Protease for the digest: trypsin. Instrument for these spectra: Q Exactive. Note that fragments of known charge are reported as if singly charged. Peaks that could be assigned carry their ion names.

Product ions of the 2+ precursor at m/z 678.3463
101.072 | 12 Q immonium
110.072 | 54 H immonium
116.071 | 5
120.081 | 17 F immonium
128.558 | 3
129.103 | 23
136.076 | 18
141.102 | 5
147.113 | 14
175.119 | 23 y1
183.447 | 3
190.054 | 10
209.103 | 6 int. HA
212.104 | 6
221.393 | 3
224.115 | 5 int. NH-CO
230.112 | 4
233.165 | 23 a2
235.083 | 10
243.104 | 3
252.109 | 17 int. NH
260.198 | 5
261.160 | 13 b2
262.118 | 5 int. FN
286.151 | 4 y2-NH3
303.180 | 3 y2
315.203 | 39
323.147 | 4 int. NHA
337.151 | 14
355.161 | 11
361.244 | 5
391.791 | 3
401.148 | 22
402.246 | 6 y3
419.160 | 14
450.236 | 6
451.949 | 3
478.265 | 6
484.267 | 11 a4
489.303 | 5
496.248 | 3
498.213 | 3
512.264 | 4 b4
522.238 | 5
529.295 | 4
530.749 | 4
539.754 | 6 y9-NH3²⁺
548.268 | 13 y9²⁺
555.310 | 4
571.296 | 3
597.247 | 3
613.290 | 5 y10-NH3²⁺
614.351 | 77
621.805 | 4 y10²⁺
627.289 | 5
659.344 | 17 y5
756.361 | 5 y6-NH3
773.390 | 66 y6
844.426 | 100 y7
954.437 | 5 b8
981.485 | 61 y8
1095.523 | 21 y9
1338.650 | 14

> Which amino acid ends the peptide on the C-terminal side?
Arginine (R).

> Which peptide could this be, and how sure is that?
LFNHANQEVQR (prob. 0.99)

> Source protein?
Plakophilin-3 (PKP3, Q9Y446), residues 369 to 379.